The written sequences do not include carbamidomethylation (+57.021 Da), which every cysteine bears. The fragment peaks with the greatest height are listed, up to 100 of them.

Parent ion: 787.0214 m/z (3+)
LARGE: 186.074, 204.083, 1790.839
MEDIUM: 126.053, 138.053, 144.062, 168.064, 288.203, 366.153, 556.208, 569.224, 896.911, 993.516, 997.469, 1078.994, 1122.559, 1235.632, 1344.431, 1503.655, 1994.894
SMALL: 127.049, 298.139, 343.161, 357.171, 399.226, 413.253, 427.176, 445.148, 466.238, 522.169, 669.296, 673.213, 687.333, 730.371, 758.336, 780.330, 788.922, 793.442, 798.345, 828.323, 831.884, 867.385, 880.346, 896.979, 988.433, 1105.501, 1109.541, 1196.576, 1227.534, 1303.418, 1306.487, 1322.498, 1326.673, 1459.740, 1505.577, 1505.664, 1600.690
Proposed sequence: none found
Measured neutral mass: 2358.042 Da

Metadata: The sample material stems from Schistosoma haematobium. First in-depth proteomic characterisation of Schistosoma haematobium extracts that interact with the host: adult excretory/secretory products, adult tegument, egg excretory/secretory products and soluble egg antigens. Adult ES, tegument and egg ES were fractionated by OFFGEL electrophoresis into 24 fractions per replicate, while soluble egg antigen samples were digested in solution; numbers of replicates differ between extracts. Experimental condition: run type: fraction series; strain: Egyptian strain; extract: OFFGEL fraction, trypsin digest; fraction: 2. The sample was digested using trypsin. The instrument in this experiment was TripleTOF 5600.